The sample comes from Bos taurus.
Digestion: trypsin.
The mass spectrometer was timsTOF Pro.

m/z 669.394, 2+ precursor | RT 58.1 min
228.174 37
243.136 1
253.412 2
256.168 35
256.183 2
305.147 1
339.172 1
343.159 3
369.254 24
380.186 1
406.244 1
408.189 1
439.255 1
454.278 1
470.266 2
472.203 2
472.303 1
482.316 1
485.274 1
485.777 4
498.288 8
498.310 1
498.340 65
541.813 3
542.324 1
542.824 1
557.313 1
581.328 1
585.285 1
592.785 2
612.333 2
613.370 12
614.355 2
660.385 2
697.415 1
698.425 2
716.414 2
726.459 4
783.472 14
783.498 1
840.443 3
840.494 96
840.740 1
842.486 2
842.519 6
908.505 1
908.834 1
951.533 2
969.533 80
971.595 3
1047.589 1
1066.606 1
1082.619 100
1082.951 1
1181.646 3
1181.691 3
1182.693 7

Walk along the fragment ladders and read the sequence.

The precursor has m/z 669.394 and charge 2+, which gives a neutral mass of 1336.773 Da.

For the y series, read from the C-terminus and start from water plus a proton (19.018):
y(n) 498.340: +479.322 = a gap, left open
y(n) 613.370: +115.030 = D
y(n) 726.459: +113.089 = L/I
y(n) 783.472: +57.013 = G
y(n) 840.494: +57.022 = G
y(n) 969.533: +129.039 = E
y(n) 1082.619: +113.086 = L/I
y(n) 1181.691: +99.072 = V
Beyond the last y ion, up to the whole peptide (MH+): 156.09 = a gap, perhaps R, or G + V

b ladder, starting at 1.007 for a proton, read from the N-terminus:
b2 256.168: +255.161 = a gap, perhaps R + V
b3 369.254: +113.086 = L/I
b4 498.288: +129.034 = E
b(n) 612.333: +114.045 = a mass that would fit N, or G + G
b(n) 840.443: +228.110 = a gap, perhaps D + L/I, or E + V, or M + P
Remaining mass between the last b ion and MH+ - H2O: 479.33 = a gap, left open

That gives [gap 156.09]VLEGGLD[gap 479.322]; these steps do not settle the rest. L is written for L/I.

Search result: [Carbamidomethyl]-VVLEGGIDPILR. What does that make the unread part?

[Carbamidomethyl]-V accounts for the 156.09 gap (calc. 156.090).
PILR accounts for the 479.322 gap (calc. 479.322).
Total: 1336.771 Da calculated, 1336.773 Da from the precursor.

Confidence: 0.85
Ions assigned:
- 228.174: a2
- 243.136: LE internal
- 256.168: b2
- 343.159: GGID internal
- 369.254: b3
- 439.255: IDPI internal
- 485.274: y9++
- 498.288: b4
- 498.340: y4
- 541.813: y10++
- 612.333: b6
- 613.370: y5
- 660.385: prec-H2O++
- 726.459: y6
- 783.472: y7
- 840.443: b8
- 840.494: y8
- 951.533: y9-H2O
- 969.533: y9
- 1082.619: y10
- 1181.691: y11